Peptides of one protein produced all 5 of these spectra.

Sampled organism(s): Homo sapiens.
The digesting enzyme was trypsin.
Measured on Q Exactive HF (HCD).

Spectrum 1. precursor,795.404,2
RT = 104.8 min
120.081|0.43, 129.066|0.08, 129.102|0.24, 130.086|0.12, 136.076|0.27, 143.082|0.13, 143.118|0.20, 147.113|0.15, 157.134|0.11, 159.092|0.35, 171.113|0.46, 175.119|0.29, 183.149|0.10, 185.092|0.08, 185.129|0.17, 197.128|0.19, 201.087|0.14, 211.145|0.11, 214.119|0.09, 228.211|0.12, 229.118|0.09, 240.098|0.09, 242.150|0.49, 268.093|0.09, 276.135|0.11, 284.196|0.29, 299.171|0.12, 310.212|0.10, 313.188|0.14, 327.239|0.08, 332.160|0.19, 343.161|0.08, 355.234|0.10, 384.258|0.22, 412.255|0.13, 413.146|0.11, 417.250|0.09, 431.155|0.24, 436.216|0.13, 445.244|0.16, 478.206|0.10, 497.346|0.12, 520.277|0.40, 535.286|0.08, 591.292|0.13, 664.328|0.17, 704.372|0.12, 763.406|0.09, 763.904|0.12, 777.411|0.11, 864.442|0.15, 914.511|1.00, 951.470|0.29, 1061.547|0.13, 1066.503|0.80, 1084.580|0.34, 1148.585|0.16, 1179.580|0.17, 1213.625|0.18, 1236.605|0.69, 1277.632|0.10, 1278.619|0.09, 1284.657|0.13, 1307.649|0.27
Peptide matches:
  VAAAESM(ox)PLLLECAR (prob. 99%)
Marked peaks:
| m/z | ion |
|---|---|
| 143.118 | a2 |
| 171.113 | b2 |
| 175.119 | y1 |
| 214.119 | AAA internal |
| 242.150 | b3 |
| 313.188 | b4 |
| 343.161 | AAAE internal |
| 478.206 | y4 |
| 591.292 | y5 |
| 704.372 | y6 |
| 763.406 | prec-CH4SO++ |
| 763.904 | prec-CH4SO++ M+1 |
| 914.511 | y8 |
| 1061.547 | y9 |
| 1084.580 | y10-CH4SO |
| 1148.585 | y10 |
| 1213.625 | y11-CH4SO |
| 1277.632 | y11 |
| 1284.657 | y12-CH4SO |

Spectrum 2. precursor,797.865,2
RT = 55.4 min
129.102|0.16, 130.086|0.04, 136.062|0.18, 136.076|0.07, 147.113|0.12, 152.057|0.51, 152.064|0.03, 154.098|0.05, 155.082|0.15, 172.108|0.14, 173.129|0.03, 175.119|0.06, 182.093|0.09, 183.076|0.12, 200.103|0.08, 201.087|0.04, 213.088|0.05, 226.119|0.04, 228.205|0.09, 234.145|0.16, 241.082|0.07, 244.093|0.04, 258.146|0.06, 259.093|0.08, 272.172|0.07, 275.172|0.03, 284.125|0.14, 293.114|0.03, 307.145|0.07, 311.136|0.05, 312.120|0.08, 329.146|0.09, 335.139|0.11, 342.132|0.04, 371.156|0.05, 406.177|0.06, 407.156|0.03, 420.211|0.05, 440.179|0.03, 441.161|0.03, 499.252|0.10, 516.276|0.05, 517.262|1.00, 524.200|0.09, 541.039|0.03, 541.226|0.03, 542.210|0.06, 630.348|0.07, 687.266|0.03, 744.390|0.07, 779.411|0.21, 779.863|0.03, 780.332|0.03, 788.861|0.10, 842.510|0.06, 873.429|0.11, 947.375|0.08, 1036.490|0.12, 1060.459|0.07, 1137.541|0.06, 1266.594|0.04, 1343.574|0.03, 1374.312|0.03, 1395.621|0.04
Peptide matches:
  QAEETYENIPGQ(deam)SK (prob. 85%)
Marked peaks:
| m/z | ion |
|---|---|
| 129.102 | y1-H2O |
| 130.086 | y1-NH3 |
| 136.076 | imm(Y) |
| 147.113 | y1 |
| 155.082 | PG internal |
| 172.108 | a2 |
| 182.093 | b2-H2O |
| 183.076 | b2-NH3 |
| 200.103 | b2 |
| 201.087 | AE internal |
| 234.145 | y2 |
| 241.082 | EE-H2O internal |
| 244.093 | EN internal |
| 259.093 | EE internal |
| 284.125 | PGQ(deam) internal |
| 293.114 | YE internal |
| 311.136 | b3-H2O |
| 312.120 | b3-NH3 |
| 329.146 | b3 |
| 371.156 | PGQ(deam)S internal |
| 407.156 | YEN internal |
| 420.211 | y4 |
| 440.179 | b4-H2O |
| 441.161 | b4-NH3 |
| 499.252 | y5-H2O |
| 517.262 | y5 |
| 541.226 | b5-H2O |
| 542.210 | b5-NH3 |
| 630.348 | y6 |
| 744.390 | y7 |
| 788.861 | prec-H2O++ |
| 873.429 | y8 |
| 947.375 | b8-H2O |
| 1036.490 | y9 |
| 1060.459 | b9-H2O |
| 1137.541 | y10 |
| 1266.594 | y11 |
| 1343.574 | b12-H2O |
| 1395.621 | y12 |

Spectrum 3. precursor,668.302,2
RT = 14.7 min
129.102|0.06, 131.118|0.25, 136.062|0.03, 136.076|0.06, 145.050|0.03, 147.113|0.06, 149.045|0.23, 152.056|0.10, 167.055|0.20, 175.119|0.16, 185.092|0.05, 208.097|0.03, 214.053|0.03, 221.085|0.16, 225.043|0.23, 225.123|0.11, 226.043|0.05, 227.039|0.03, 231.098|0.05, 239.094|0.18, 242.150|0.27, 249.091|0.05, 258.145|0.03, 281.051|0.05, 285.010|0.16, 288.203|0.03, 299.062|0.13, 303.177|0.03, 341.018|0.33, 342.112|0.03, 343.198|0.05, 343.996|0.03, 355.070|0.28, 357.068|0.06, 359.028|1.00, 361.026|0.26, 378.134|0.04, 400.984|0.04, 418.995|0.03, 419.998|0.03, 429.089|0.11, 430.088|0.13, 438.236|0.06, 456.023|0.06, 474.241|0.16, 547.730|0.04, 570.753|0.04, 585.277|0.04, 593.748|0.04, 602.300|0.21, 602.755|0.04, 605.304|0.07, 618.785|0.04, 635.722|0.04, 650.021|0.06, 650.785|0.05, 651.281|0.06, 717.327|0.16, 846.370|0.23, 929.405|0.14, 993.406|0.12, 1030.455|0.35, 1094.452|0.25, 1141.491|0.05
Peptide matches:
  LQTM(ox)EDQGNQR (prob. 99%)
Marked peaks:
| m/z | ion |
|---|---|
| 175.119 | y1 |
| 225.123 | b2-NH3 |
| 242.150 | b2 |
| 303.177 | y2 |
| 343.198 | b3 |
| 378.134 | TM(ox)E internal |
| 474.241 | y4 |
| 547.730 | y9++ |
| 585.277 | y5-NH3 |
| 602.300 | y5 |
| 602.755 | y10-H2O++ |
| 717.327 | y6 |
| 846.370 | y7 |
| 929.405 | y8-CH4SO |
| 993.406 | y8 |
| 1030.455 | y9-CH4SO |
| 1094.452 | y9 |

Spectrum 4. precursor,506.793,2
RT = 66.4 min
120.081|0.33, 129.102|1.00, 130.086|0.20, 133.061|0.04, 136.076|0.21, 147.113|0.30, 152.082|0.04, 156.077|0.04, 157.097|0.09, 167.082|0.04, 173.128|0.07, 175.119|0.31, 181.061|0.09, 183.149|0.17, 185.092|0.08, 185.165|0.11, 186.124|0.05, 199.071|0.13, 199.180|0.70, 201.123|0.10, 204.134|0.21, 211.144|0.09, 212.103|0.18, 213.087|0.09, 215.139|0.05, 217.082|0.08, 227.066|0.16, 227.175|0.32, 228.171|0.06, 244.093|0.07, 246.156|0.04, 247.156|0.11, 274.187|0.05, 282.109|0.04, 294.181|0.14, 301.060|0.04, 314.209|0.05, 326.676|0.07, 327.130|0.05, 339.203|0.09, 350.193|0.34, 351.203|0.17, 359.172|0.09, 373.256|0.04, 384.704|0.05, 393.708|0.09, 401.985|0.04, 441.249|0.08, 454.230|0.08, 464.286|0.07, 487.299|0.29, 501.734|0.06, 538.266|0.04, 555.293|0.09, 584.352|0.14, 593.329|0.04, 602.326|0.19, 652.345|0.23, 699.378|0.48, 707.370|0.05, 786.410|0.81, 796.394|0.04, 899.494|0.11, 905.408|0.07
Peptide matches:
  LLSPDNVVR (prob. 99%)
Marked peaks:
| m/z | ion |
|---|---|
| 157.097 | SP-CO internal |
| 167.082 | SP-H2O internal |
| 173.128 | LS-CO internal |
| 175.119 | y1 |
| 185.092 | SP internal |
| 199.180 | a2 |
| 201.123 | LS internal |
| 213.087 | PD internal |
| 227.175 | b2 |
| 274.187 | y2 |
| 314.209 | b3 |
| 327.130 | PDN internal |
| 350.193 | y6++ |
| 373.256 | y3 |
| 384.704 | y7-H2O++ |
| 393.708 | y7++ |
| 441.249 | y8-H2O++ |
| 487.299 | y4 |
| 602.326 | y5 |
| 699.378 | y6 |
| 786.410 | y7 |
| 899.494 | y8 |

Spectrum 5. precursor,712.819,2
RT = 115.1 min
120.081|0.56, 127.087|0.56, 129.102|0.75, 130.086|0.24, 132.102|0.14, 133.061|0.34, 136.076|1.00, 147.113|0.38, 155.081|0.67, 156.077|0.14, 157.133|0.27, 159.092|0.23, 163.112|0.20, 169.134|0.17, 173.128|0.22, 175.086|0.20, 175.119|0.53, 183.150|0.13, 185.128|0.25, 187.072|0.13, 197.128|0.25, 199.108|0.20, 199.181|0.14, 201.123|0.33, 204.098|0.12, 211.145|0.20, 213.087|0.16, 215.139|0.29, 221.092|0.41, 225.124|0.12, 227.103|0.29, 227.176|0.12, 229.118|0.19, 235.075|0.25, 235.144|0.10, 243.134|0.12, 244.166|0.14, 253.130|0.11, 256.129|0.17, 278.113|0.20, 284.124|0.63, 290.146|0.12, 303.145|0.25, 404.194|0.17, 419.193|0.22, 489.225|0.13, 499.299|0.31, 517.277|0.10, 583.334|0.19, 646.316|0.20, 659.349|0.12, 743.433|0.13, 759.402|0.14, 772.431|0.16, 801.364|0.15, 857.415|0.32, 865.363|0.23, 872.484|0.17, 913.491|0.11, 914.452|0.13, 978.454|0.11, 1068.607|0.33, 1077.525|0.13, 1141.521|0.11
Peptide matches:
  GPEYLTQM(ox)WHF (prob. 98%)
Marked peaks:
| m/z | ion |
|---|---|
| 120.081 | imm(F) |
| 127.087 | a2 |
| 136.076 | imm(Y) |
| 155.081 | b2 |
| 159.092 | imm(W) |
| 256.129 | a3 |
| 284.124 | b3 |
| 303.145 | y2 |
| 489.225 | y3 |
| 801.364 | y6-CH4SO |
| 865.363 | y6 |
| 914.452 | y7-CH4SO |
| 978.454 | y7 |
| 1141.521 | y8 |

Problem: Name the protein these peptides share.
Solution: Importin-5 (IPO5, O00410).

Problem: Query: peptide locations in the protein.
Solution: LLSPDNVVR (18-26), QAEETYENIPGQSK (28-41), LQTMEDQGNQR (447-457), VAAAESMPLLLECAR (721-735), GPEYLTQMWHF (738-748).

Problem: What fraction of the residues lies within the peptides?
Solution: Of 1097 residues, they cover 60 (5%).